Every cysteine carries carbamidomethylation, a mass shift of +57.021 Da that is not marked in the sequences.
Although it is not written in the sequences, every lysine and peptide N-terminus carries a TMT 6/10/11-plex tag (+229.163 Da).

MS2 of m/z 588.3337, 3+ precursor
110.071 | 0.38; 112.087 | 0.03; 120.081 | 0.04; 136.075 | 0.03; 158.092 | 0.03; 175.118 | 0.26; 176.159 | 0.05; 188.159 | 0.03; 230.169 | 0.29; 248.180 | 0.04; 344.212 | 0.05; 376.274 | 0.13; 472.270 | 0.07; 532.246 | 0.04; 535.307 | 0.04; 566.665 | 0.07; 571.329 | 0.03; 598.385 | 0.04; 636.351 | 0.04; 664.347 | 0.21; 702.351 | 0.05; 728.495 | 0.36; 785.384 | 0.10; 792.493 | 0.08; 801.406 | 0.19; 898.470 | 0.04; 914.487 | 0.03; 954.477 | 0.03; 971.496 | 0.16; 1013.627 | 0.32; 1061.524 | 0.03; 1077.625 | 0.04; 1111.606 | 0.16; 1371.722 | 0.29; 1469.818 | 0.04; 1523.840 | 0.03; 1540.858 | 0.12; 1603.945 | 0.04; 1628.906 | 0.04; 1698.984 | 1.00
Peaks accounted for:
175.12: y1
792.49: y4
1077.63: y7
344.21: b1
472.27: b2
971.50: b7
158.09: y1-NH3
728.50: y4-CH4SO
1013.63: y7-CH4SO
954.48: b7-NH3
112.09: imm(R-NH3)
230.17: whole tag
ID: NQVDLGDLM(ox)KR (prob. 0.90)
PTMs: oxidation on M9
Molecular formula: C69[13C]8H133N19[15N]2O23S
Theoretical neutral mass: 1761.9813 Da
Error: -1.1 ppm
Matched intensity: 34%
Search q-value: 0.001
Protein: Laminin subunit beta-1 (NEMVEDRAFT_v1g187372, A7S9X8)
Species: Nematostella vectensis
Residues the ladder does not order: V3-D4, L5-D7, L8-K10

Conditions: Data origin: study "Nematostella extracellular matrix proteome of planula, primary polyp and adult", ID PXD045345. The material is from Nematostella vectensis. Conditions of this sample: material: decellularized mesoglea (extracellular matrix). For digestion, trypsin was used. Instrument = Q Exactive.